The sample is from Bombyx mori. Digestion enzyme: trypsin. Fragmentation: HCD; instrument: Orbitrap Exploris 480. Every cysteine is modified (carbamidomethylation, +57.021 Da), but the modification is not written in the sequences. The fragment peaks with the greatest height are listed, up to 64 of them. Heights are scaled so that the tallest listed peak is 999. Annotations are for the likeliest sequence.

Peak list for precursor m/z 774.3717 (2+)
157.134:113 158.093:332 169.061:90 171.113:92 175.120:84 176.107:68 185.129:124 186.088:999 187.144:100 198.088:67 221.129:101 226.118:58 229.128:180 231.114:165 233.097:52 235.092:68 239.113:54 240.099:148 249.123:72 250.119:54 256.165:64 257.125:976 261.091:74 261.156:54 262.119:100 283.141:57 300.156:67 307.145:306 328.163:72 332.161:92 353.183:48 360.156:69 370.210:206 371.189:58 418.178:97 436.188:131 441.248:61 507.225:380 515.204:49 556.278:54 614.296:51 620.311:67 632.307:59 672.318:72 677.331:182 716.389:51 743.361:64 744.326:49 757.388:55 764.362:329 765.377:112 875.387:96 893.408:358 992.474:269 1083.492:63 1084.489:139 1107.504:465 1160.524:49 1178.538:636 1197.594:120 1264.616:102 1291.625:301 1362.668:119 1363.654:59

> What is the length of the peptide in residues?
The peptide has 15 residues.

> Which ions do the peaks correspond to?
y2 +CK at 307.145; y3 +E at 436.188; y4 +A at 507.225; y5 +I at 620.311; y6 +G at 677.331; y7 +S at 764.362; y8 +E at 893.408; y9 +V at 992.474; y10 +D at 1107.504; y11 +A at 1178.538; y12 +L at 1291.625; y13 +A at 1362.668; b2 +NA at 186.088; b3 +A at 257.125; b4 +L at 370.210; b5 +A at 441.248; b6 +D at 556.278; y3-H2O at 418.178; y11-H2O at 1160.524; b2-NH3 at 169.061; b3-H2O at 239.113; b3-NH3 at 240.099; b4-NH3 at 353.183; a2 at 158.093; a3 at 229.128; precursor-H2O^2 at 765.377; AL-CO internal at 157.134; GI internal at 171.113; AL internal at 185.129; AAL internal at 256.165; LAD internal at 300.156

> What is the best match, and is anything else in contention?
- NAALADVESGIAECK (very strong)

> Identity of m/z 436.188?
Ion: y3. m/z: 436.188. Corresponds to the last 3 residues (ECK), charge 1+.